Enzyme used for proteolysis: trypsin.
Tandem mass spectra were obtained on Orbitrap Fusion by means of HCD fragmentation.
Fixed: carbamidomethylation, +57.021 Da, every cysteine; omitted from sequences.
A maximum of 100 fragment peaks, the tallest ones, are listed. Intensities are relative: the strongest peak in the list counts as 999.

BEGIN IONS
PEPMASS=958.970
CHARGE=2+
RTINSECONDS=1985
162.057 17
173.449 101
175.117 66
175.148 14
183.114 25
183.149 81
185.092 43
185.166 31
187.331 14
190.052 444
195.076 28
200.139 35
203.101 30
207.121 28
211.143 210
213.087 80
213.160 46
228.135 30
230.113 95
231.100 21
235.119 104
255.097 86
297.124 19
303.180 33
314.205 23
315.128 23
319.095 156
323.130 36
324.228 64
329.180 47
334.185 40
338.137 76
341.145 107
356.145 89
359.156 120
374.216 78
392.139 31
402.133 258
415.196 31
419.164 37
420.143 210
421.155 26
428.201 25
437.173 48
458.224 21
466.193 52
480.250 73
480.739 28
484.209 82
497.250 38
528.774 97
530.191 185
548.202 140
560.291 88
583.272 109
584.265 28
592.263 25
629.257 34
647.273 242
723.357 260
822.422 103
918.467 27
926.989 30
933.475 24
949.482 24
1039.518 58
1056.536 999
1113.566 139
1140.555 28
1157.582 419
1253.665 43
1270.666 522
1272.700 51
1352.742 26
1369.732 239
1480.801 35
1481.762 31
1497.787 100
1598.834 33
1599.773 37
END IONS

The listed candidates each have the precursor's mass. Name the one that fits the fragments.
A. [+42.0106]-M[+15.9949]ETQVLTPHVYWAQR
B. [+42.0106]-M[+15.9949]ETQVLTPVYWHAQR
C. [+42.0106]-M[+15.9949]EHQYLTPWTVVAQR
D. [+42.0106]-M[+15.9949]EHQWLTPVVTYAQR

Pick A, [+42.0106]-M[+15.9949]ETQVLTPHVYWAQR. Ion types: b and y; matched: 19 for A, 16 for B, 6 for C and 6 for D.

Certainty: 0.99
Labelled peaks:
162.057 → a1
175.117 → y1
185.166 → VL-CO internal
190.052 → b1
200.139 → QV-CO internal
213.160 → VL internal
228.135 → QV internal
230.113 → TQ internal
235.119 → PH internal
255.097 → b2-CH4SO
303.180 → y2
314.205 → VLT internal
319.095 → b2
329.180 → TQV internal
334.185 → PHV internal
341.145 → ETQ-H2O internal
356.145 → b3-CH4SO
359.156 → ETQ internal
374.216 → y3
402.133 → b3-H2O
420.143 → b3
458.224 → ETQV internal
480.250 → y7^2+
497.250 → PHVY internal
528.774 → y8^2+
530.191 → b4-H2O
548.202 → b4
560.291 → y4
583.272 → b5-CH4SO
629.257 → b5-H2O
647.273 → b5
723.357 → y5
822.422 → y6
1039.518 → y8-NH3
1056.536 → y8
1140.555 → y9-NH3
1157.582 → y9
1270.666 → y10
1369.732 → y11
1497.787 → y12
1598.834 → y13